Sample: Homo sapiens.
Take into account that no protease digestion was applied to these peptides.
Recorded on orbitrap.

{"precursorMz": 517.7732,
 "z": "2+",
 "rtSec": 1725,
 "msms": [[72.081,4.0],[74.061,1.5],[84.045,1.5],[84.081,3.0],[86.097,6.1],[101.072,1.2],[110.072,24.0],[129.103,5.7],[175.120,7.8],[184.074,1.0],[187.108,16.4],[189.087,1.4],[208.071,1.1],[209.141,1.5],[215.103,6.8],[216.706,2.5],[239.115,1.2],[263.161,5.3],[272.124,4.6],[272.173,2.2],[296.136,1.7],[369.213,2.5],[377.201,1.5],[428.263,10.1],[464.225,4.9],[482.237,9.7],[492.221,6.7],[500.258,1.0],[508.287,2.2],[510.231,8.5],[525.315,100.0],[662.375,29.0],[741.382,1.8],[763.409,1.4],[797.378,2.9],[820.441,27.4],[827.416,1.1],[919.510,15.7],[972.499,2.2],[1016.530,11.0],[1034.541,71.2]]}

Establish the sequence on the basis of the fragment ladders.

Precursor m/z = 517.7732, charge = 2+, neutral mass = 1033.532 Da.

y series, reading in from the C-terminus, initial value water plus a proton (19.018):
y1 175.120: +156.102 = R
y? 428.263: +253.143 = a mass that would fit P + R
y? 525.315: +97.052 = P
y? 662.375: +137.060 = H
y? 820.441: +158.066 = a mass that would fit A + S, or G + T
y? 919.510: +99.069 = V
Subtract the last y ion from the whole peptide (MH+): 115.03 = D

b series | from N-terminus | start H+ (1.007):
b2 215.103: +214.096 = a mass that would fit D + V
b3 272.124: +57.021 = G
b5 510.231: +238.107 = a mass that would fit H + T

b 272.124 plus y 662.375 differs from the neutral mass plus two protons by 101.05 = T

From these steps alone: DVGTHP[253.143]R.

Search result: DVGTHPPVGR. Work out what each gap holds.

253.143 = PVG (calculated 253.143)
The peptide's calculated mass is 1033.530 Da.

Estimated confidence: 99%
Identified fragments: {"y(5)": 525.315, "precursor": 1034.541, "y(6)": 662.375, "y(8)": 820.441, "imm H": 110.072, "a(2)": 187.108, "y(9)": 919.510, "y(4)": 428.263, "a(5)": 482.237, "b(5)": 510.231, "y(1)": 175.120, "b(2)": 215.103, "b(5)-H2O": 492.221, "y(5) 2+": 263.161, "b(3)": 272.124, "imm V": 72.081, "y(5)-NH3": 508.287, "int GTH": 296.136, "imm T": 74.061, "int TH": 239.115}